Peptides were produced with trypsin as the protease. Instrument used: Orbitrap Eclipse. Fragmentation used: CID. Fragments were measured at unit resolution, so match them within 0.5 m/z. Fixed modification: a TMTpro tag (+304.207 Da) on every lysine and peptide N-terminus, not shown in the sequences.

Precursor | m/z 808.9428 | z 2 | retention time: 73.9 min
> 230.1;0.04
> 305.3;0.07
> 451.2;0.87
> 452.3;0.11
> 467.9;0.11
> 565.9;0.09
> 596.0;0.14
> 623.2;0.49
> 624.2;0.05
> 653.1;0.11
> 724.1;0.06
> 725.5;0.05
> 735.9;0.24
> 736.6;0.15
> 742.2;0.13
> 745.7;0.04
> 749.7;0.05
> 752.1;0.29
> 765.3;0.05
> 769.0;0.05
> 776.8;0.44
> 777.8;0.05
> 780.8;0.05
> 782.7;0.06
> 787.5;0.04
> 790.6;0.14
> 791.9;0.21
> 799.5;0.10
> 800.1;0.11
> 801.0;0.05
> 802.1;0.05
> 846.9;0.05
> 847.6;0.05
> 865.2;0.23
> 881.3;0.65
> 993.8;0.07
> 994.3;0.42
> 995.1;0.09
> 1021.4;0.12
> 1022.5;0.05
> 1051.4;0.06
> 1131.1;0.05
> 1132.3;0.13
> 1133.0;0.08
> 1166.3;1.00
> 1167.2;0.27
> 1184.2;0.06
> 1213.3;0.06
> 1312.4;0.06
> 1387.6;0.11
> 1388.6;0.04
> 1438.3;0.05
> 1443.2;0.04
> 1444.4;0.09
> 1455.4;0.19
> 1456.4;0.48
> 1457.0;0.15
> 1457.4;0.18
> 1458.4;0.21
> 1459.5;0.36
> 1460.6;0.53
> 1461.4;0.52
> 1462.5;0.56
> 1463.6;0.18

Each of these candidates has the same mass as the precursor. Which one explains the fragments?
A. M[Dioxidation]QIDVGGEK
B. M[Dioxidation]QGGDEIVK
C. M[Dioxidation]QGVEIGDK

C - M[Dioxidation]QGVEIGDK. Matched b and y ions by option: 5 for A, 6 for B and 14 for C.

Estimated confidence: 90%
Identified fragments:
  451.2 y1
  452.3 y1+i
  467.9 b1
  565.9 y2
  596.0 b2
  623.2 y3
  624.2 y3+i
  653.1 b3
  736.6 y4
  752.1 b4
  865.2 y5
  881.3 b5
  994.3 b6
  1021.4 y7
  1022.5 y7+i
  1051.4 b7
  1166.3 b8
  1167.2 b8+i